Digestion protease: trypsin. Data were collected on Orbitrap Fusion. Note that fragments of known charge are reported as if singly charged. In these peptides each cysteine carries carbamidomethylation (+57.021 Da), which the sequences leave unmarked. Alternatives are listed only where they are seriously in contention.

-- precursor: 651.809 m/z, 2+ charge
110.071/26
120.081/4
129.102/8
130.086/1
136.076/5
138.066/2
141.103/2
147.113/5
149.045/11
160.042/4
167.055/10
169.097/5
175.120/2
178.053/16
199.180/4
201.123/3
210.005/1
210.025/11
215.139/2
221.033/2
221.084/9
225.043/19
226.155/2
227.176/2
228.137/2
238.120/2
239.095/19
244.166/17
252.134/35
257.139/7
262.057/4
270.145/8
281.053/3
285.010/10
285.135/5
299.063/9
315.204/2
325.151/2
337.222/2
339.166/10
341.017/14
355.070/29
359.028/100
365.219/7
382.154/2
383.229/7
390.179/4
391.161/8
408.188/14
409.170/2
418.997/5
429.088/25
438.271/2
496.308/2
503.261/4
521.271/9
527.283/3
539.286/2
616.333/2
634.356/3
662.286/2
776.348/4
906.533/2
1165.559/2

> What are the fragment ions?
110.071 imm(H)
120.081 imm(F)
129.102 y1-H2O
130.086 y1-NH3
136.076 imm(Y)
147.113 y1
226.155 y2-H2O
244.166 y2
257.139 a2
285.135 b2
315.204 y3
382.154 b3-H2O
527.283 y5
662.286 b5
776.348 b6
1165.559 y10

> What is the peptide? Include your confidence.
HFDYVNPDAPK
Conf.: near certain, 99%
Also possible: none